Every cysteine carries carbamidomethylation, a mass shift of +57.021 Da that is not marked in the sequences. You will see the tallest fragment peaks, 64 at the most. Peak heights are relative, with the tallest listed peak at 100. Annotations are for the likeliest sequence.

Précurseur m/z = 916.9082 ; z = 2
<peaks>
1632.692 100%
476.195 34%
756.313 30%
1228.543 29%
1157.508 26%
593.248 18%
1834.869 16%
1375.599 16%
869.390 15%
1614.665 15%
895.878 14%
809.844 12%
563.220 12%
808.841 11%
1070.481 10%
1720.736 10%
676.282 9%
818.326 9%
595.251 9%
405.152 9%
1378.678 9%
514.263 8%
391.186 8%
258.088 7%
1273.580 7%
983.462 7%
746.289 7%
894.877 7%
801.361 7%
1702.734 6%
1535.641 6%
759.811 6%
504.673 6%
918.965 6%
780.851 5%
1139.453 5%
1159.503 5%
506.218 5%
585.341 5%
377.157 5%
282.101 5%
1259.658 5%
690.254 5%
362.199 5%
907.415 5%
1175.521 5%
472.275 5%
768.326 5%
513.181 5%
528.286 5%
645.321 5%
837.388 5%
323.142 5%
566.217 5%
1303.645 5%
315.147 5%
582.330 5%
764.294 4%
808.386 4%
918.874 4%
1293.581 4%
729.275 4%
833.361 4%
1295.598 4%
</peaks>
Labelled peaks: 391.186 [y3] | 506.218 [y4] | 593.248 [y5] | 756.313 [y6] | 869.390 [y7] | 1070.481 [y9] | 1157.508 [y10] | 1228.543 [y11] | 1375.599 [y12] | 1535.641 [y13] | 768.326 [y13^2] | 1632.692 [y14] | 759.811 [y13-NH3^2] | 1614.665 [y14-H2O] | 258.088 [internal PC] | 476.195 [internal PCFA]
Call: ISPCFASSNIYSDSER
Confidence in the match: firm
Modified residues: only the fixed ones; Share of listed intensity explained: 51%; Cleavages seen: 11 of 15; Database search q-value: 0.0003

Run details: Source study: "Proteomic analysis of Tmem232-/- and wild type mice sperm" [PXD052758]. Organism(s): Mus musculus. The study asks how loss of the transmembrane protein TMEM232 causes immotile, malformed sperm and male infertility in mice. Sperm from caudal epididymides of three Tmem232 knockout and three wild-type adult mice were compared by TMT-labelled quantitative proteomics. Experimental condition: material: sperm from caudal epididymis; time: 8 weeks old; multiplexed genotypes: Tmem232 knockout and wild type. The digestion used trypsin. Instrument | timsTOF Pro. Processing: isotope clusters collapsed and converted to charge 1; other peaks left as measured.